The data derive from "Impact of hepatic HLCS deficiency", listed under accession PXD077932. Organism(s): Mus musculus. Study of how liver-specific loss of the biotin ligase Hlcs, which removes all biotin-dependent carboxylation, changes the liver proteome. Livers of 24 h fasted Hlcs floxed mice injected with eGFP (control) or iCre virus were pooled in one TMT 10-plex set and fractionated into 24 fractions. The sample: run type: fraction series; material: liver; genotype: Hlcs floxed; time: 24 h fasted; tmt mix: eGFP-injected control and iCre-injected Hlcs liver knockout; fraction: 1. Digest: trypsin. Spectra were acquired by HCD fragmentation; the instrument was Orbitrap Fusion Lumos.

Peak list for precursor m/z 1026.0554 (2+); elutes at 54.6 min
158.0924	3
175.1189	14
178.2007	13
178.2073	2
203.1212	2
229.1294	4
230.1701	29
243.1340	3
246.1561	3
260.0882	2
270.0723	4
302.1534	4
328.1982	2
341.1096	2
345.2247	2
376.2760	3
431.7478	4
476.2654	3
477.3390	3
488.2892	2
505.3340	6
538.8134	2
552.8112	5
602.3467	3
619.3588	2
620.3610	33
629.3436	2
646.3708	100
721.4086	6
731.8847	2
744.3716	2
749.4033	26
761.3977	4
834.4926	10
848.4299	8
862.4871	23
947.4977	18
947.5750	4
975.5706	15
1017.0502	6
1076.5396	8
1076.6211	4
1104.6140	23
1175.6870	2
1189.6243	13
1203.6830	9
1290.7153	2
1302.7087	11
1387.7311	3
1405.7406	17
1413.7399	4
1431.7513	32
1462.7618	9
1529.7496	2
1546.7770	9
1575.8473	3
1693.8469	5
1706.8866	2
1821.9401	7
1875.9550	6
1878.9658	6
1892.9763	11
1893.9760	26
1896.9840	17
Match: K(+229.16)FDEILEVSDGIMVAR [98%]
Calculated monoisotopic mass: 2050.0972 Da; Error: -0.4 ppm; Bonds covered: 15 of 15; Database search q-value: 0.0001; From protein: Pyruvate kinase (Pklr, G3X925); Order not shown by the fragments: none
Peak identities:
y1 175.1189
y2 246.1561
y3 345.2247
y4 476.2654
y6 646.3708
y7 761.3977
y8 848.4299
y9 947.4977
y10 1076.5396
y11 1189.6243
y12 1302.7087
y13 1431.7513
y14 1546.7770
y15 1693.8469
b2 505.3340
b3 620.3610
b4 749.4033
b5 862.4871
b6 975.5706
b7 1104.6140
b8 1203.6830
b8++ 602.3467
b9 1290.7153
b10 1405.7406
b11 1462.7618
b11++ 731.8847
b12 1575.8473
b13 1706.8866
y1-NH3 158.0924
y2-NH3 229.1294
y3-NH3 328.1982
y6-NH3 629.3436
y7-NH3 744.3716
y13-H2O 1413.7399
y14-NH3 1529.7496
b10-H2O 1387.7311
a2 477.3390
a4 721.4086
a5 834.4926
a6 947.5750
a7 1076.6211
a8 1175.6870
precursor-H2O++ 1017.0502
int(EI) 243.1340
int(SDG) 260.0882
int(GIM) 302.1534
tag ion 230.1701